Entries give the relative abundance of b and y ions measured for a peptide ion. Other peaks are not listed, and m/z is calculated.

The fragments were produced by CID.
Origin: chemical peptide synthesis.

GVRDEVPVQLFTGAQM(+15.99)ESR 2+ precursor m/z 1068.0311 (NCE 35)
428.225 100 b4
557.268 100 b5
656.336 50 b6
1479.726 50 y13

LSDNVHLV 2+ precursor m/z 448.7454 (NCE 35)
201.123 31 b2
231.170 17 y2
316.150 5 b3
333.664 4 b6^2
348.687 6 y6^2
368.229 33 y3
390.206 59 b7^2
392.203 12 y7^2
430.193 26 b4
467.298 10 y4
529.262 9 b5
581.341 13 y5
666.321 16 b6
696.367 100 y6
779.405 7 b7
783.400 55 y7

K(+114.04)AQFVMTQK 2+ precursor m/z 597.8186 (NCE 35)
254.133 1 y4^2
275.171 5 y2
295.158 2 b4^2
303.668 3 y5^2
314.182 13 b2
344.692 1 b5^2
376.219 13 y3
377.202 3 y6^2
410.213 3 b6^2
442.241 17 b3
460.737 18 b7^2
507.260 41 y4
524.766 4 b8^2
589.309 100 b4
606.328 13 y5
688.378 90 b5
753.396 26 y6
819.418 10 b6
881.455 33 y7
920.466 6 b7
952.492 8 y8
1048.524 15 b8

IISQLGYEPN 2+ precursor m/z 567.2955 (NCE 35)
227.175 5 b2
230.114 47 y2
314.207 2 b3
359.156 52 y3
442.266 17 b4
522.219 12 y4
555.350 76 b5
579.241 48 y5
612.372 7 b6
692.325 27 y6
775.435 100 b7
820.384 4 y7
904.477 64 b8
907.416 5 y8
1001.530 5 b9

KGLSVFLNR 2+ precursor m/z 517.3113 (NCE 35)
175.119 5 y1
186.124 4 b2
289.162 4 y2
299.208 6 b3
368.211 8 y6^2
386.240 4 b4
402.246 17 y3
485.308 14 b5
549.314 50 y4
632.377 4 b6
648.383 25 y5
735.415 55 y6
745.461 5 b7
848.499 21 y7
859.504 4 b8
905.520 100 y8

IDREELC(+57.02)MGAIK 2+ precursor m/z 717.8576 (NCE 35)
260.197 13 y2
331.234 3 y3
385.219 6 b3
388.255 8 y4
458.713 8 b7^2
461.230 1 y8^2
514.262 8 b4
519.296 12 y5
524.234 2 b8^2
525.752 2 y9^2
552.744 11 b9^2
588.263 12 b10^2
603.802 100 y10^2
643.305 27 b5
644.805 16 b11^2
661.316 7 y11^2
679.327 13 y6
756.389 18 b6
792.411 17 y7
916.419 10 b7
921.453 7 y8
1047.460 17 b8
1050.496 8 y9
1104.481 13 b9
1175.518 75 b10
1288.602 50 b11

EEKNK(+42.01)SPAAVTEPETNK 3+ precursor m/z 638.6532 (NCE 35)
259.092 1 b2
261.156 1 y2
294.653 3 y5^2
362.203 5 y3
379.688 2 b6^2
387.187 2 b3
409.698 9 y7^2
428.214 1 b7^2
459.232 10 y8^2
463.733 12 b8^2
491.246 17 y4
494.751 5 y9^2
499.251 29 b9^2
501.230 2 b4
530.269 2 y10^2
548.785 44 b10^2
578.796 35 y11^2
588.299 87 y5
599.309 28 b11^2
622.312 5 y12^2
663.830 19 b12^2
671.336 3 b5
717.341 32 y6
758.368 14 b6
776.878 3 b14^2
818.389 100 y7
827.402 4 b15^2
828.434 4 y15^2
884.423 5 b16^2
917.457 26 y8
926.458 4 b8
988.495 17 y9
997.495 6 b9
1059.532 2 y10
1096.563 4 b10
1156.584 3 y11